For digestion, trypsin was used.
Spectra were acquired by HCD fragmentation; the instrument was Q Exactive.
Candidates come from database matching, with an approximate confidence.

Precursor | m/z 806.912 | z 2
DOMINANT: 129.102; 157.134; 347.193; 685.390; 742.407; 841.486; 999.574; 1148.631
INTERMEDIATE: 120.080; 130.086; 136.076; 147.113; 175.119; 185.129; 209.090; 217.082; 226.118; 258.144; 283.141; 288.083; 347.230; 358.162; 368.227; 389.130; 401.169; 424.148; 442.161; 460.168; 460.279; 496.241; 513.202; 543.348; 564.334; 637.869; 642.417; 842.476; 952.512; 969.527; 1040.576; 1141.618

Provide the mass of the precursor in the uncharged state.
It is 1611.809 Da, since (m/z − 1.00728) × 2 gives that value.

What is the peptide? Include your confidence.
AIDGDTAQVGPQIAEK
Probability correct: 99%

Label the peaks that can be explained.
{"147.113": "y1", "347.193": "y3", "460.279": "y4", "685.390": "y6", "742.407": "y7", "841.486": "y8", "969.527": "y9", "1040.576": "y10", "1141.618": "y11", "185.129": "b2", "129.102": "y1-H2O", "130.086": "y1-NH3", "258.144": "y2-H2O", "952.512": "y9-NH3", "157.134": "a2", "217.082": "int DT", "226.118": "int PQ", "283.141": "int GPQ", "288.083": "int DGD", "389.130": "int DGDT", "401.169": "int IDGD"}

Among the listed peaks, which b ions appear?
b2.